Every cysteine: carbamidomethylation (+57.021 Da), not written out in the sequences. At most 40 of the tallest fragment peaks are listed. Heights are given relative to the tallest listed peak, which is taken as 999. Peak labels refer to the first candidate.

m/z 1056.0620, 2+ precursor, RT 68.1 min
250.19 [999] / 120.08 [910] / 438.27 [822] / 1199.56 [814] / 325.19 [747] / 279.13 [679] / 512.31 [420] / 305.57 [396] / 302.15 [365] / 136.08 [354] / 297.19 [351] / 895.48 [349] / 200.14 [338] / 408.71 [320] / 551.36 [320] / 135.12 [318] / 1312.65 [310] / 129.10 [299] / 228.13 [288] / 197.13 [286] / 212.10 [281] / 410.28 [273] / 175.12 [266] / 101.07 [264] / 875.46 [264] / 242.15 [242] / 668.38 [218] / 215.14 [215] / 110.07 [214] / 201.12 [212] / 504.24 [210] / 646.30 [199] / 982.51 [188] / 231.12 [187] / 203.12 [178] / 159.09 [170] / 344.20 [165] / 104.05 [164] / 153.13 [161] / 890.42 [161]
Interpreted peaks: 104.05 (imm M); 120.08 (imm F); 135.12 (y1-18); 153.13 (y1); 197.13 (b2-18); 212.10 (internal PGG); 215.14 (b2); 228.13 (internal GGL); 250.19 (y2); 325.19 (internal PGGL); 344.20 (b3-18); 438.27 (internal PGGLL); 551.36 (internal PGGLLI); 646.30 (internal PGFMNV); 668.38 (b7-18); 875.46 (y17^2+); 895.48 (y8); 982.51 (y9); 1199.56 (y11); 1312.65 (y12)
Assignment: LTFPGGLLIGCSPGFMNVPK(+6) [very likely, 90%]
Chemical formula: C91[13C]6H153N23O25S2; Precursor error: +2.1 ppm; Intensity explained: 58%; Backbone bonds with an ion: 8 of 19; Source protein: Electron transfer flavoprotein-ubiquinone oxidoreductase, mitochondrial (Etfdh, Q921G7); Protein positions: 376-395; Stretches of unproven order: L1-T2, P4-L8, G10-C11, P13-V18

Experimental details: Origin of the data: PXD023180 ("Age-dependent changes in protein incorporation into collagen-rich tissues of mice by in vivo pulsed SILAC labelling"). The sample comes from Mus musculus. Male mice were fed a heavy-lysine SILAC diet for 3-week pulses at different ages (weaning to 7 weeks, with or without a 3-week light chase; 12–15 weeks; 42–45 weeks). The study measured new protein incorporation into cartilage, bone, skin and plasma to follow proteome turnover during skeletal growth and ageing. Experimental condition: treatment: pulsed SILAC heavy lysine diet. The proteins were cleaved with trypsin. Fragmentation: HCD.